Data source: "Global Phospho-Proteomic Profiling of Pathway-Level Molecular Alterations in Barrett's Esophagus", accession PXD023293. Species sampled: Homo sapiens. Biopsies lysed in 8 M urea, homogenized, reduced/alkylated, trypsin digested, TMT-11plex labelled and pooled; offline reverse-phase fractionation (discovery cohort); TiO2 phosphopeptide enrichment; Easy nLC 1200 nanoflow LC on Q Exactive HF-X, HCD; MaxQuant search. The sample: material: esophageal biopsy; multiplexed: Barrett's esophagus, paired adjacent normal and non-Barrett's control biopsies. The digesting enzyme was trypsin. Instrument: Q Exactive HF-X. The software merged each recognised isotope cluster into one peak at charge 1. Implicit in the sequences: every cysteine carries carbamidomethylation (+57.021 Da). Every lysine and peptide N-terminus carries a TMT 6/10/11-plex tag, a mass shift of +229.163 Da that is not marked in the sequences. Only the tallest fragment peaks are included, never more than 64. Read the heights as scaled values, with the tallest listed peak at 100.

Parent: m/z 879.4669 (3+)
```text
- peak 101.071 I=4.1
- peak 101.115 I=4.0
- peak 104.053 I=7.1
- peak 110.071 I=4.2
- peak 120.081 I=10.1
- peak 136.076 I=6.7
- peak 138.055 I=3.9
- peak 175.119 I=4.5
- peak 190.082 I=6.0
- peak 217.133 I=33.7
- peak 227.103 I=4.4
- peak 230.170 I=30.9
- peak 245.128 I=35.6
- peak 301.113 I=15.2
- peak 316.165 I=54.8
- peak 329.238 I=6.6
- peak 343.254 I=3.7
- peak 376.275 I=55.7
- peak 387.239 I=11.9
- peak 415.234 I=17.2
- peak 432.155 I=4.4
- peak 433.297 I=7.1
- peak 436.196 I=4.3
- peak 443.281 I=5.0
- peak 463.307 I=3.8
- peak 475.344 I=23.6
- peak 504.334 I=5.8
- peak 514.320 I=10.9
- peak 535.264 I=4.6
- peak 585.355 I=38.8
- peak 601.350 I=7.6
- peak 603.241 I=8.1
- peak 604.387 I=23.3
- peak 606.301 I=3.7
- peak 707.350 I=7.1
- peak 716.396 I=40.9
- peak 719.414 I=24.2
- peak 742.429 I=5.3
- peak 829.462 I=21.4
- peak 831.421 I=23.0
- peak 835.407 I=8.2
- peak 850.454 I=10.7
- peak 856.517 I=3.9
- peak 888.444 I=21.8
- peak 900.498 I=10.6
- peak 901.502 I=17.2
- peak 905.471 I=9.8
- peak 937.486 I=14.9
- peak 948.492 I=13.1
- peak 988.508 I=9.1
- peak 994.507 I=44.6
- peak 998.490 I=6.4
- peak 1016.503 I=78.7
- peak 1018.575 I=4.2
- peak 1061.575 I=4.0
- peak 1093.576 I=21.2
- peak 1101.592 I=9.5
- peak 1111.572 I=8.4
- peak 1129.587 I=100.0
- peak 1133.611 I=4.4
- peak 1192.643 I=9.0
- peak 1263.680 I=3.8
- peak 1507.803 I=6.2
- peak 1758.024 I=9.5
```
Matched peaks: {"imm. Q": 101.071, "imm. M": 104.053, "imm. F": 120.081, "int(PF-CO)": 217.133, "whole tag": 230.170, "int(PF)": 245.128, "int(N[+0.9840]GQ)": 301.113, "int(PFA)": 316.165, "b1": 329.238, "y1": 376.275, "int(PFAV)": 415.234, "int(MN[+0.9840]GQ)": 432.155, "b2": 443.281, "y2": 475.344, "b3": 514.320, "b4": 585.355, "y3": 604.387, "b5": 716.396, "y4": 719.414, "b6": 831.421, "y5": 850.454, "b7": 888.444, "y6": 937.486, "a8": 988.508, "y7": 994.507, "b8-H2O": 998.490, "b8": 1016.503, "y8": 1093.576, "a9": 1101.592, "b9-H2O": 1111.572, "b9": 1129.587, "y9": 1192.643, "y10": 1263.680, "y12": 1507.803}
Possible identities:
1. VNAAMN[+0.9840]GQLPFAVVGSMDEVK 0.99
Mods: deamidation on N6
Calculated monoisotopic mass: 2635.3755 Da
Precursor mass error: +1.3 ppm
Intensity explained: 79%
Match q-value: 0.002